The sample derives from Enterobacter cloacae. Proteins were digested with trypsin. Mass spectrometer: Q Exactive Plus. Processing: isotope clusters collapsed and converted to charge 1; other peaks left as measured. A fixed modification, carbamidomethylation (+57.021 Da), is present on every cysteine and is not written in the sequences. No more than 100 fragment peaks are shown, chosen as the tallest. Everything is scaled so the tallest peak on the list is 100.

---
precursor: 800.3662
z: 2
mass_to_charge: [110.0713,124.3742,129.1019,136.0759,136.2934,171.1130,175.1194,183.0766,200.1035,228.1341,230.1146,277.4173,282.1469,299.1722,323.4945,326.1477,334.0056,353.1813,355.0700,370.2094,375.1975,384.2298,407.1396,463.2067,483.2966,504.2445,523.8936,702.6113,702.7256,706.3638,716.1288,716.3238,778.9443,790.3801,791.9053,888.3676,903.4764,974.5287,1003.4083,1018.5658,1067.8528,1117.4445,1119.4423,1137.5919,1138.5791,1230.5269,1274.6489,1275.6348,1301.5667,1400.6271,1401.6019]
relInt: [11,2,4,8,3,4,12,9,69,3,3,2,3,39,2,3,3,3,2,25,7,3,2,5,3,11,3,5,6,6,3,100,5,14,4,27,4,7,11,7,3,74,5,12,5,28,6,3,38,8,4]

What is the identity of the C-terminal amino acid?
Arginine, i.e. R.

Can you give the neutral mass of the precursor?
1598.718 Da. Working: subtract the proton mass 1.00728 from the m/z, then multiply by 2.

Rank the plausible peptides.
1. AQVAINDGDPDEAER | 99%

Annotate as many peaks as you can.
mz,ion
171.1130,int VA
175.1194,y1
183.0766,b2-17
200.1035,b2
228.1341,int QV
282.1469,b3-17
299.1722,b3
353.1813,b4-17
370.2094,b4
375.1975,y3
483.2966,b5
504.2445,y4
716.3238,y6
888.3676,y8
1003.4083,y9
1117.4445,y10
1230.5269,y11
1301.5667,y12
1400.6271,y13

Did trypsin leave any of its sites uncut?
Zero missed sites.

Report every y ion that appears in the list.
y1, y3, y4, y6, y8, y9, y10, y11, y12 and y13.

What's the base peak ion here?
Peak m/z 716.3238 -> y6: the last 6 residues (PDEAER), charge 1+.

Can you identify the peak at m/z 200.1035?
Ion b2 is the peak at m/z 200.1035: the first 2 residues (AQ), charge 1+.